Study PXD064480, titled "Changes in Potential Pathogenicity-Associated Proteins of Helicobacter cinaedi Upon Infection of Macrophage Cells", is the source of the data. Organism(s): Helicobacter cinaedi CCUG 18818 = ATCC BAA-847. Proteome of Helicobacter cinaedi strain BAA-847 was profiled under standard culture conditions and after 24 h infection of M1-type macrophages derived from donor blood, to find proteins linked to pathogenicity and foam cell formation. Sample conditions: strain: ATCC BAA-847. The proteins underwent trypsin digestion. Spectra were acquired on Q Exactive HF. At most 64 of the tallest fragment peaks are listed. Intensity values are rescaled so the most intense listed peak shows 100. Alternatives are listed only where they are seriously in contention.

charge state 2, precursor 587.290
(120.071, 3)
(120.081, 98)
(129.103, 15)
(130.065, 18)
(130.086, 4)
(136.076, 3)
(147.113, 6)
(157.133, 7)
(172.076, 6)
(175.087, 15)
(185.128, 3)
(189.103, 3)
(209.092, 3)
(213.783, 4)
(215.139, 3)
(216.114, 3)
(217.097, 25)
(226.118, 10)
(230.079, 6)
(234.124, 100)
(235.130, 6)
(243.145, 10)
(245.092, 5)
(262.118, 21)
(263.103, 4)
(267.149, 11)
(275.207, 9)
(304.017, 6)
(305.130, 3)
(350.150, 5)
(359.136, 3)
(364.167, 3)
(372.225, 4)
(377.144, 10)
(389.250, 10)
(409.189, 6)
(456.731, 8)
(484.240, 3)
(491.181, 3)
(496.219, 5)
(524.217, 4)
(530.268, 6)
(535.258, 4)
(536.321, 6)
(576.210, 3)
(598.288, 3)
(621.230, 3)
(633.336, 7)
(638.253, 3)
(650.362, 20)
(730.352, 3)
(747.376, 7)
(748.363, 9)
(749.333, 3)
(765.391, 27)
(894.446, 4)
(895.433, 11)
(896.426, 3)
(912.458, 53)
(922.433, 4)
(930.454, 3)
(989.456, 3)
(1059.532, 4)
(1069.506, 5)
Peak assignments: 147.113 y1 +K | 275.207 y2 +K | 389.250 y3 +N | 536.321 y4 +F | 650.362 y5 +N | 765.391 y6 +D | 912.458 y7 +F | 456.731 y7^2 | 1059.532 y8 +F | 530.268 y8^2 | 262.118 b2 +NF | 409.189 b3 +F | 524.217 b4 +D | 638.253 b5 +N | 129.103 y1-H2O | 130.086 y1-NH3 | 372.225 y3-NH3 | 633.336 y5-NH3 | 747.376 y6-H2O | 748.363 y6-NH3 | 894.446 y7-H2O | 895.433 y7-NH3 | 245.092 b2-NH3 | 621.230 b5-NH3 | 234.124 a2 | 496.219 a4 | 230.079 int(DN) | 243.145 int(NK) | 263.103 int(FD) | 377.144 int(FDN) | 120.081 imm(F)
Sequences that fit:
- NFFDNFNKK, 0.99
Mods: none
Chemical formula: C55H76N14O15
Share of listed intensity explained: 73%
Bonds covered: 8 of 8
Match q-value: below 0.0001
Source protein: YceI-like domain protein (HCBAA847_2166, A0AAI8MQV1)
Position in protein: 90-98
Measured neutral mass: 1172.565 Da